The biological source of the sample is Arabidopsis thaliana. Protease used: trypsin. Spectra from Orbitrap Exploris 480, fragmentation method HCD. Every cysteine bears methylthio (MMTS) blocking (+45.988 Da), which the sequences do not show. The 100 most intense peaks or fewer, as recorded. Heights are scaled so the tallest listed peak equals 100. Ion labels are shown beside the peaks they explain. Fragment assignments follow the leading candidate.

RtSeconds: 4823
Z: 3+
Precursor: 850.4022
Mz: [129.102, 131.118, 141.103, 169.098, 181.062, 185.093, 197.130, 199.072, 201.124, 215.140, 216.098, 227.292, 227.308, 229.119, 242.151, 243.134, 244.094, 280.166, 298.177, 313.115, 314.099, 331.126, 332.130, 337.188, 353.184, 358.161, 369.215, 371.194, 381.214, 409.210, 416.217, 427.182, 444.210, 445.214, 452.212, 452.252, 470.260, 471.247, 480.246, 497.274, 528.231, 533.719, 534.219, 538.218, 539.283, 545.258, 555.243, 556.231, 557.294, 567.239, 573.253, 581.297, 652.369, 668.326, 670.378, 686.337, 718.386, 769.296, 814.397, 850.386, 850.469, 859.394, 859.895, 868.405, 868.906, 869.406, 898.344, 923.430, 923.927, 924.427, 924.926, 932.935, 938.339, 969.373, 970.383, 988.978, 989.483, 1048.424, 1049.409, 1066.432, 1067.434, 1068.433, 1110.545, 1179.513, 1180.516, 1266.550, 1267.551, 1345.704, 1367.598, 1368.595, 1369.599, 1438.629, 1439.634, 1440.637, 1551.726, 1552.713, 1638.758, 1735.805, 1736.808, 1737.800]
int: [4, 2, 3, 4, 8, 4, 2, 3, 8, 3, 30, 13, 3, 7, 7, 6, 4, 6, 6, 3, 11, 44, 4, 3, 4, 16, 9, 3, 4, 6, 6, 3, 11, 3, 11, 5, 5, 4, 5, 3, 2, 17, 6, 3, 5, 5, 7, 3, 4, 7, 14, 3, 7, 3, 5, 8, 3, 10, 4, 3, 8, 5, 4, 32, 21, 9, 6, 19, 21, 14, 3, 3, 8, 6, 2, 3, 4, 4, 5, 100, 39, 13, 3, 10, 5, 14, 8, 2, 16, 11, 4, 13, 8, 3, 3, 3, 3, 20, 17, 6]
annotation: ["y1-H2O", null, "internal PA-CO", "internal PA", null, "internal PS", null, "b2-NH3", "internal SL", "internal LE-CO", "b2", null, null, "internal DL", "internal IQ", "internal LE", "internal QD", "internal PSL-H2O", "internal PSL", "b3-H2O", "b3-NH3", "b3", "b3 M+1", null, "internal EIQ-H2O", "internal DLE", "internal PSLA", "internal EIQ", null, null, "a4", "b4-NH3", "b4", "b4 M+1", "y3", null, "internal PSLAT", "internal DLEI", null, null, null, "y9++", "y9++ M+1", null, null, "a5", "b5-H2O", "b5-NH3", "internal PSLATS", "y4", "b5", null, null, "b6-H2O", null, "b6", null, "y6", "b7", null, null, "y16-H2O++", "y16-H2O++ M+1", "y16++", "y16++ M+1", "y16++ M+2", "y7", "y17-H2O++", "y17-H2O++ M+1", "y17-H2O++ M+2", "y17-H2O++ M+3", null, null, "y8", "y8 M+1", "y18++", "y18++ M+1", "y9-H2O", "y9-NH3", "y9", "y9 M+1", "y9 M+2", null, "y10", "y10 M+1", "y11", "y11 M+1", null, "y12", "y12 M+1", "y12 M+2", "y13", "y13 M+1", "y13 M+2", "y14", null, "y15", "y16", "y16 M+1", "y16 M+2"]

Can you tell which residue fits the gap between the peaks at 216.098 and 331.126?
The gap comes to 115.028. The residue that fits is aspartate (D), residue mass 115.027.

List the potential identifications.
{"SQDLEIQPSLATSLPAESDDCRK": "99%"}

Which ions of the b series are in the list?
b2, b3, b4, b5, b6 and b7.

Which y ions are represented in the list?
y3, y4, y6, y7, y8, y9, y10, y11, y12, y13, y14, y15, y16 and y18.